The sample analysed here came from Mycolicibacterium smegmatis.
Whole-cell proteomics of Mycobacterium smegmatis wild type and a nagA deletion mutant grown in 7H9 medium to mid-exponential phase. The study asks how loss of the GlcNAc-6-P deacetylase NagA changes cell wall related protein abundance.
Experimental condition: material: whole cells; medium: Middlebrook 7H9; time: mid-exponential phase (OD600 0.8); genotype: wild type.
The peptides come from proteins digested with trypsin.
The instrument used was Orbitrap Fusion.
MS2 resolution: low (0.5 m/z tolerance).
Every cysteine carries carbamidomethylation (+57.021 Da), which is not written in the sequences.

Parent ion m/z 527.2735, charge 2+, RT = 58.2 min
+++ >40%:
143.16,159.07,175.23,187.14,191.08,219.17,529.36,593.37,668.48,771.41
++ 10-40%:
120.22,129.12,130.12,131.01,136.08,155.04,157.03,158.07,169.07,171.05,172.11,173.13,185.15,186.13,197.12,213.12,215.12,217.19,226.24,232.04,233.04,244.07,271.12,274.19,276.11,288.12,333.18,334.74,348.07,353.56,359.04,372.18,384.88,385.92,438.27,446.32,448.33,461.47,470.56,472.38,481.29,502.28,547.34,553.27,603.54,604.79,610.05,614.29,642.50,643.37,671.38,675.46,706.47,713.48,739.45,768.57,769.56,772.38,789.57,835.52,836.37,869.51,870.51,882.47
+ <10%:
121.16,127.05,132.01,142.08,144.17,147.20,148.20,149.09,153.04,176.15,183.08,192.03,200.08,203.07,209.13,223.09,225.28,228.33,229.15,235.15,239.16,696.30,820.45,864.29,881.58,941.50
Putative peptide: AFEIM[+15.9949]LTGR (confidence 0.99)
Mods: oxidation on M5; Formula: C46H76N12O14S; Monoisotopic mass: 1052.5325 Da; Bonds covered: 6 of 8; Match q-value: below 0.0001; Measured neutral mass: 1052.532 Da; Residues whose order the peaks leave open: A1-F2, T7-G8
Peak assignments: {"Imm-F": 120.22, "y1": 175.23, "a2": 191.08, "y2-NH3": 215.12, "b2": 219.17, "y3": 333.18, "b3": 348.07, "y4": 446.32, "y5": 593.37, "y6": 706.47, "y7": 835.52, "y7 M+1": 836.37}